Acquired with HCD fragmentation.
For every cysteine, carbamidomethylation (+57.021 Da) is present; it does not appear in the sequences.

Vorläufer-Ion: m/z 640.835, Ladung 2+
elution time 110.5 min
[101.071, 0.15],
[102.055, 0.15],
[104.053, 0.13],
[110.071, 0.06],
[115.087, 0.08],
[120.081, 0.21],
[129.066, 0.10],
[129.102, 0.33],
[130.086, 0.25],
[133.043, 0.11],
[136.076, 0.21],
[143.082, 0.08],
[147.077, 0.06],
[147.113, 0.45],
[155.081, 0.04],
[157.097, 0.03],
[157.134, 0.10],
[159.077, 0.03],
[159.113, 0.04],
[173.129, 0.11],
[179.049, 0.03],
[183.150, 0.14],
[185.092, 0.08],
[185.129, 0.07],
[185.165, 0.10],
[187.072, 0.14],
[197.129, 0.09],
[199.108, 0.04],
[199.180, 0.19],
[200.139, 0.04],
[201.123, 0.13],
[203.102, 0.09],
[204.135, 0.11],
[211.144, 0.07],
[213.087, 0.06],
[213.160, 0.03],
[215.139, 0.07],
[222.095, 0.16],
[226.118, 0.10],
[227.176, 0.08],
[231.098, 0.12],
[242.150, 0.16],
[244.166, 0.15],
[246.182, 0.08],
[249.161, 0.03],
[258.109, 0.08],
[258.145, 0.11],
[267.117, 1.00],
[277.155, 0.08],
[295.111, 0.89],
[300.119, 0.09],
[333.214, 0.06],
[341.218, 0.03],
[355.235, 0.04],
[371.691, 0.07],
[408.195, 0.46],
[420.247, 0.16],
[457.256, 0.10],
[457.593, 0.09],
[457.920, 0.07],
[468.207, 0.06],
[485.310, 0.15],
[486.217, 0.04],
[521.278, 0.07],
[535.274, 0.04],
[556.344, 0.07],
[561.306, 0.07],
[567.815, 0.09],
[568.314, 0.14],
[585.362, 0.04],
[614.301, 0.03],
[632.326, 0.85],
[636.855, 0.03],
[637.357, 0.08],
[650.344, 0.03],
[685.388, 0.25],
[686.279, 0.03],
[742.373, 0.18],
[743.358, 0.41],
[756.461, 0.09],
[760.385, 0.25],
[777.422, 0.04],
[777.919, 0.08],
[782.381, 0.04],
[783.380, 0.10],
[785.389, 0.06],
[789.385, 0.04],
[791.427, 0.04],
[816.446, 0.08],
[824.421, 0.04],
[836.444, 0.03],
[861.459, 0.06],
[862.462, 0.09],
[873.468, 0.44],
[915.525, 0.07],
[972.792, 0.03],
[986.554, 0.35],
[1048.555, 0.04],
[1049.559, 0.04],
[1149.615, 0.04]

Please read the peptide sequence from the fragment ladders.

The precursor appears at m/z 640.835 with charge 2+; its neutral mass is 1279.655 Da.

y series (read from the C-terminus; start 19.018, water plus a proton):
y1 147.113: +128.095 = K
y2 246.182: +99.069 = V
y3 333.214: +87.032 = S
y4 420.247: +87.033 = S
y5 535.274: +115.027 = D
y6 632.326: +97.052 = P
y7 760.385: +128.059 = Q
y8 873.468: +113.083 = L/I
y9 986.554: +113.086 = L/I
y10 1149.615: +163.061 = Y
The gap from the last y ion to the whole peptide (MH+) is 131.05, which corresponds to M

b series, read from the N-terminus, beginning at a proton (1.007):
b2 295.111: +294.104 = a mass that would fit F + M(+15.99), or M + Y
b3 408.195: +113.084 = L/I
b4 521.278: +113.083 = L/I

This spectrum was matched to MYLIQPDSSVK, which has a computed mass of 1279.648 Da. These steps cannot tell L from I.

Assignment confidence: 0.99
Ions assigned:
* 101.071 = imm(Q)
* 104.053 = imm(M)
* 129.102 = y1-H2O+
* 130.086 = y1-NH3+
* 136.076 = imm(Y)
* 147.113 = y1+
* 185.092 = int(PD-CO)
* 199.180 = int(LI-CO)
* 213.087 = int(PD)
* 226.118 = int(QP)
* 227.176 = int(LI)
* 242.150 = int(IQ)
* 246.182 = y2+
* 249.161 = int(YL-CO)
* 267.117 = a2+
* 277.155 = int(YL)
* 295.111 = b2+
* 300.119 = int(PDS)
* 333.214 = y3+
* 355.235 = int(LIQ)
* 371.691 = y7-H2O++
* 408.195 = b3+
* 420.247 = y4+
* 486.217 = int(PDSSV)
* 521.278 = b4+
* 535.274 = y5+
* 632.326 = y6+
* 742.373 = y7-H2O+
* 743.358 = y7-NH3+
* 760.385 = y7+
* 873.468 = y8+
* 986.554 = y9+
* 1149.615 = y10+